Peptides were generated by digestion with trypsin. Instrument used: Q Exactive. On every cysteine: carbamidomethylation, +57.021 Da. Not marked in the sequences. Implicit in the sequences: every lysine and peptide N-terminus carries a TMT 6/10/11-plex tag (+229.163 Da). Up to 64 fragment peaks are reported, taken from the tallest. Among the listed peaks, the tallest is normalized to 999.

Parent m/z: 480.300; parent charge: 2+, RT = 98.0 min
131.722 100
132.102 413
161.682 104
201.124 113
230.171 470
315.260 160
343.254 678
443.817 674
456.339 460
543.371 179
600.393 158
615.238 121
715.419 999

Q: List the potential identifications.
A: LLSGDLL - almost certain

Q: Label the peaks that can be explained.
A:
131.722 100 unassigned
132.102 413 y1
161.682 104 unassigned
201.124 113 int(LS)
230.171 470 tag ion
315.260 160 a1
343.254 678 b1
443.817 674 unassigned
456.339 460 b2
543.371 179 b3
600.393 158 b4
615.238 121 unassigned
715.419 999 b5

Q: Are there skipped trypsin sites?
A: No site was missed.

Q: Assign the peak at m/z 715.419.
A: Ion b5 is the peak at m/z 715.419: the first 5 residues (LLSGD), charge 1+.

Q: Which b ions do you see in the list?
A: b1, b2, b3, b4 and b5.